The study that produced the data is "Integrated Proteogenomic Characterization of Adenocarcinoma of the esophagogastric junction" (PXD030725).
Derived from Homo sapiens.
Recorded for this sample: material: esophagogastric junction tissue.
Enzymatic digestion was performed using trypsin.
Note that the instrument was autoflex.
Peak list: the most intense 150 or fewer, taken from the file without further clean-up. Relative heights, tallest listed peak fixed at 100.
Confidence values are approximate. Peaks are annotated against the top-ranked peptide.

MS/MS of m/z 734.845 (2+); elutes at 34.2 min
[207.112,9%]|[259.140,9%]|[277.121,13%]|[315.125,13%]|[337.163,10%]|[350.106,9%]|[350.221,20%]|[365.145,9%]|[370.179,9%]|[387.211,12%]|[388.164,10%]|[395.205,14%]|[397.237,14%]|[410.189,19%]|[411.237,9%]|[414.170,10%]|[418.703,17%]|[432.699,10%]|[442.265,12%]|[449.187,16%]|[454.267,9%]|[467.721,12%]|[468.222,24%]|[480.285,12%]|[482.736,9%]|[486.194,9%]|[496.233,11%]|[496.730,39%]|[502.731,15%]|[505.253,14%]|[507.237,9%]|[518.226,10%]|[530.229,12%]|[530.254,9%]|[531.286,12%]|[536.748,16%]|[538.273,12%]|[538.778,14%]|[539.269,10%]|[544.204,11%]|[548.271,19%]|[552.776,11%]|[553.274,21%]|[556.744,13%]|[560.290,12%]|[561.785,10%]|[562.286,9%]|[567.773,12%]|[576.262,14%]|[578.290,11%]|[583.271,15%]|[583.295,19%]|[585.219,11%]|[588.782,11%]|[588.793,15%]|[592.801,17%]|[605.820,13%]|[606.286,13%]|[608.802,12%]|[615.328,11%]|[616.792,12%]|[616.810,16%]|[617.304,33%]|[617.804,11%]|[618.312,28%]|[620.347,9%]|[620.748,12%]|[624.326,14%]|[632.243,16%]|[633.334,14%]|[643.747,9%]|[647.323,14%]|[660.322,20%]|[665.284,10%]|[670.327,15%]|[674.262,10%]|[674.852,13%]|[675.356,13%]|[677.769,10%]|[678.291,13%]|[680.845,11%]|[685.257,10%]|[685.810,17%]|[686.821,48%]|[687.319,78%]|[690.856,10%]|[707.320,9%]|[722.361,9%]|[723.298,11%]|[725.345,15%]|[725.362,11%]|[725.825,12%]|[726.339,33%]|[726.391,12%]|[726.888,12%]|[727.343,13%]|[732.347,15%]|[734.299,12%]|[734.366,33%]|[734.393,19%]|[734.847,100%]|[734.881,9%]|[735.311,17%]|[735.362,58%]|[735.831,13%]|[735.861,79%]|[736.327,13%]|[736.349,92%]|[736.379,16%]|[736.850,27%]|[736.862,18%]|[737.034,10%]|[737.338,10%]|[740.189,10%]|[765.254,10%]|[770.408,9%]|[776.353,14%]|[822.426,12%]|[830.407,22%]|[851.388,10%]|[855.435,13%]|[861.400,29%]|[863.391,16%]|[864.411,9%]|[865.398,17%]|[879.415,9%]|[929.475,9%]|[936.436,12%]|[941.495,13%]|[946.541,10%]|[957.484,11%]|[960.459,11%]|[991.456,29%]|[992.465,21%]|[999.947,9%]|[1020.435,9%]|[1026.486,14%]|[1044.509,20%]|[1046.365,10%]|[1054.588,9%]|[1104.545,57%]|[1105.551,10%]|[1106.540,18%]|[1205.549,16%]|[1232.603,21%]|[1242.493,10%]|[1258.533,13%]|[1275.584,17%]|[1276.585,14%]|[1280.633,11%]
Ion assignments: [(734.847, "parent(2+)"), (1104.545, "b11"), (726.339, "parent-NH3(2+)"), (991.456, "b10"), (1232.603, "b12"), (992.465, "b10 iso1"), (660.322, "b13(2+)"), (350.221, "b3"), (616.810, "b12(2+)"), (863.391, "b8"), (732.347, "b7"), (776.353, "y8-H2O"), (606.286, "y6"), (467.721, "b9(2+)"), (496.233, "b10(2+)"), (552.776, "b11(2+)"), (1105.551, "b11 iso1"), (518.226, "y5-NH3"), (851.388, "y9"), (365.145, "y3")]
Candidate: VLHHMGGMAGLQSM
Assignment confidence: high, 99%
Modified residues: none
Formula: C61H101N19O17S3
Intensity explained: 18%
Bonds covered: 9 of 13
Organism: Homo sapiens
Neutral mass: 1467.675 Da
Residues whose order the peaks leave open: V1-H3, H4-M5